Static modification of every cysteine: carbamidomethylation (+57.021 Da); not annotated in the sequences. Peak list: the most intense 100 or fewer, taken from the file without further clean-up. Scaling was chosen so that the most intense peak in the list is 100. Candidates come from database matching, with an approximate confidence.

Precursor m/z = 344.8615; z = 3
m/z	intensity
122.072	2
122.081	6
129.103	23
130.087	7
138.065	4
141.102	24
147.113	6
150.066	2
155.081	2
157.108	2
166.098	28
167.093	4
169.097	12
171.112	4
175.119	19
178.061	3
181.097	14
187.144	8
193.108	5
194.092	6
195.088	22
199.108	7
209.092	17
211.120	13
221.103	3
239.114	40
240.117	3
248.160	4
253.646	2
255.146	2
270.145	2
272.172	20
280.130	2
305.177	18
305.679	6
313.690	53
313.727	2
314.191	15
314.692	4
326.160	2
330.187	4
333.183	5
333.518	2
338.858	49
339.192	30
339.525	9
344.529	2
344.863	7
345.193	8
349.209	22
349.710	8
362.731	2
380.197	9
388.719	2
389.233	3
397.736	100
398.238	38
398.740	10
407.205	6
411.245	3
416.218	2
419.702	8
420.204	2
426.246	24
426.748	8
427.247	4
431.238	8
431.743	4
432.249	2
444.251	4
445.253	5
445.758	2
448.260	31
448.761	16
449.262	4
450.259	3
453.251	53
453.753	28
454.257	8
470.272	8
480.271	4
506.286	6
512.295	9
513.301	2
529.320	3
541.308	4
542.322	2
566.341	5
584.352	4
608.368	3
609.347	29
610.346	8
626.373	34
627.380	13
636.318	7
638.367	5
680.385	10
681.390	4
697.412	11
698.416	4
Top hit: HTPAPTRPR [high]
Error: +0.2 ppm | Share of listed intensity explained: 67% | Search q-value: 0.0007 | Taxon: Mus musculus | Order taken from the database: T6-R7
Fragment annotation: 397.74: y7++; 313.69: y5++; 338.86: prec-H2O+++; 239.11: b2; 398.24: y7++ 13C; 626.37: y5; 448.26: y8++; 339.19: prec-H2O+++ 13C; 609.35: y5-NH3; 141.10: int PA-CO; 426.25: int APTR; 349.21: y6++; 272.17: y2; 175.12: y1; 305.18: y5-NH3++; 448.76: y8++ 13C; 314.19: y5++ 13C; 181.10: int TP-H2O; 211.12: a2; 627.38: y5 13C; 169.10: int PA; 697.41: y6; 680.39: y6-NH3; 398.74: y7++ 13C2; 339.53: prec-H2O+++ 13C2; 512.30: y4-NH3; 349.71: y6++ 13C; 610.35: y5-NH3 13C; 199.11: int TP; 344.86: prec+++; 305.68: y5-NH3++ 13C; 407.21: b4; 427.25: int APTR 13C; 171.11: int TP-CO; 698.42: y6 13C; 681.39: y6-NH3 13C; 449.26: y8++ 13C2; 314.69: y5++ 13C2; 411.25: y3-NH3; 240.12: b2 13C; 221.10: b2-H2O; 529.32: y4; 608.37: y5-H2O; 157.11: y1-H2O; 255.15: y2-NH3; 513.30: y4-NH3 13C; 270.15: int TPA

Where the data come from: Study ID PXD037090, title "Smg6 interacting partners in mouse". The sample was taken from Mus musculus. Sample conditions: material: testis lysate; treatment: immunoprecipitation with anti-SMG6. The proteins had been digested by trypsin. Spectra from LTQ Orbitrap Elite, fragmentation method HCD.